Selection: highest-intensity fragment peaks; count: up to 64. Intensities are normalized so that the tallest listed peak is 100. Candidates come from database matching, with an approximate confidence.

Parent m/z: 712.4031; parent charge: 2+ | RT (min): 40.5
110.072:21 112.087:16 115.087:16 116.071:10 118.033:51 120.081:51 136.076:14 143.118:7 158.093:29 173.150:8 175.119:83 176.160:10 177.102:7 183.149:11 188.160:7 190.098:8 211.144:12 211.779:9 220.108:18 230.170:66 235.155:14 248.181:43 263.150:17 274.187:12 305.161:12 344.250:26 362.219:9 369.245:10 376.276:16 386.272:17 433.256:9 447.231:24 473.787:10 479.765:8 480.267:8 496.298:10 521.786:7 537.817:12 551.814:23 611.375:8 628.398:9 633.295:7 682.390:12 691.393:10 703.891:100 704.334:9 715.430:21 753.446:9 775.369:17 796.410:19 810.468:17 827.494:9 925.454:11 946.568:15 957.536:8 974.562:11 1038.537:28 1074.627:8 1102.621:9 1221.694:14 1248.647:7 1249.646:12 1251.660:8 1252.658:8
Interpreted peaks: y1 +R (175.119); y7 (796.410); y8 +E (925.454); y9 +L (1038.537); b1 +[TMT6plex]-R (386.272); b3 +LE (628.398); b6 +AAG (827.494); b7 +F (974.562); b8 +Q (1102.621); b8 2+ (551.814); y1-NH3 (158.093); y2-NH3 (305.161); b3-NH3 (611.375); b5-NH3 (753.446); b6-NH3 (810.468); b7-NH3 (957.536); a7 (946.568); a8 (1074.627); prec-NH3 2+ (703.891); imm R-NH3 (112.087); imm F (120.081); intact tag (230.170)
Peptide matches:
  [TMT6plex]-RLEAAGFQFR - secure, 99%
Modified residues: a TMT 6/10/11-plex tag on the N-terminus | Elemental formula: C62[13C]4H103N18[15N]O16 | Calculated monoisotopic mass: 1422.7935 Da | Mass error: -1.3 ppm | Explained intensity: 50% | Backbone bonds with an ion: 7 of 9 | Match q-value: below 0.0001 | Order not fixed by the main ion series: A4-G6

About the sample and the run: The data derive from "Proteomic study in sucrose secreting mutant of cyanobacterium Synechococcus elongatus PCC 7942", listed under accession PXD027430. Origin (species): Synechococcus elongatus PCC 7942 = FACHB-805. The sample: strain: PCC 7942. The peptides come from proteins digested with trypsin. Analysis was carried out on Q Exactive HF.